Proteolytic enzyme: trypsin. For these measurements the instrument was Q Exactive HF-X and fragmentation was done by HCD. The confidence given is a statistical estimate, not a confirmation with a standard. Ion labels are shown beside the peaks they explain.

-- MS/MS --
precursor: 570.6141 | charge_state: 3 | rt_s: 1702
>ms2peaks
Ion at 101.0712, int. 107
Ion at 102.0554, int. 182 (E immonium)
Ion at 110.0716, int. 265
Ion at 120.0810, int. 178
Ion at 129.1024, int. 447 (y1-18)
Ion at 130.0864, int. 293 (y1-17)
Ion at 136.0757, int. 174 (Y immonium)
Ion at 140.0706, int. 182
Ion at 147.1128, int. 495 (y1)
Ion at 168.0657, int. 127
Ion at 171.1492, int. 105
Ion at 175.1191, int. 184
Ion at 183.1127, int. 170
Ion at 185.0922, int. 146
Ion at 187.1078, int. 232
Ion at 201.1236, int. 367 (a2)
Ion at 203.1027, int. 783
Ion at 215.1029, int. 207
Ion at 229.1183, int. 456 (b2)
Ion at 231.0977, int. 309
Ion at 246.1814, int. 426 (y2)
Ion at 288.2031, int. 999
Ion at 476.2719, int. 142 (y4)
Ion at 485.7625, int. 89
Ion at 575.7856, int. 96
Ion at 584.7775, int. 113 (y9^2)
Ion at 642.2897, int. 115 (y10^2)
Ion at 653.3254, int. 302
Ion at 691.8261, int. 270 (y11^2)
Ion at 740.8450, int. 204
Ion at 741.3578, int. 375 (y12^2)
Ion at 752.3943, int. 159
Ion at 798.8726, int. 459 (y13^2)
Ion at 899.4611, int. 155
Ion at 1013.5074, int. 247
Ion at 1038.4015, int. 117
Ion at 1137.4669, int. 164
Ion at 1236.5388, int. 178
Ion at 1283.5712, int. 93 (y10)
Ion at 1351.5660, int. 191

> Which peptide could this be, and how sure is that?
#1 IDVVDEERYDTEVK 0.99

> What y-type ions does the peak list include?
y1, y2, y4, y9, y10, y11, y12 and y13.

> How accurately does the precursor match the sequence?
Calculated m/z 570.6125 implies an error of +2.9 ppm.